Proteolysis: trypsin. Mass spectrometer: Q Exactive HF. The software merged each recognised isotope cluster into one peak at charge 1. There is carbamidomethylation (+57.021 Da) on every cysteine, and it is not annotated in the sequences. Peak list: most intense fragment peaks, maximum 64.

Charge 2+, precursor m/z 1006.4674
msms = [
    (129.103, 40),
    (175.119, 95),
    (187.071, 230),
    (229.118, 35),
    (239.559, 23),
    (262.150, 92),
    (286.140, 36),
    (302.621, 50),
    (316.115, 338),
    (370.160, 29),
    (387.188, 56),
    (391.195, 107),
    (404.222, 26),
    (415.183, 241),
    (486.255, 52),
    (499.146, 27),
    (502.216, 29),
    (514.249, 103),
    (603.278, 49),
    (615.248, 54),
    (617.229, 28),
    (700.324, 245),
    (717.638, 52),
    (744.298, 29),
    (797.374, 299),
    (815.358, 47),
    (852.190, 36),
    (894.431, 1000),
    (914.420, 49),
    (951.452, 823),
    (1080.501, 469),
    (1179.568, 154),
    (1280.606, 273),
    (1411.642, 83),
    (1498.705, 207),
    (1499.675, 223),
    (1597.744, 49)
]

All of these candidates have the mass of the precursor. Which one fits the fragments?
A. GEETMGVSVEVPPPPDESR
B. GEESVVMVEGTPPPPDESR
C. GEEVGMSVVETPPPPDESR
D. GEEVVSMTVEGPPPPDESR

Pick D, GEEVVSMTVEGPPPPDESR. How many b and y ions does each candidate match? 9 for A, 12 for B, 11 for C and 18 for D.

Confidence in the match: almost certain
Identified fragments:
175.119,y1
187.071,b2
229.118,internal EV
262.150,y2
286.140,internal VEG
316.115,b3
387.188,a4
391.195,y3
415.183,b4
486.255,a5
514.249,b5
603.278,y5
700.324,y6
797.374,y7
815.358,b8-H2O
894.431,y8
914.420,b9-H2O
951.452,y9
1080.501,y10
1179.568,y11
1280.606,y12
1411.642,y13
1498.705,y14
1597.744,y15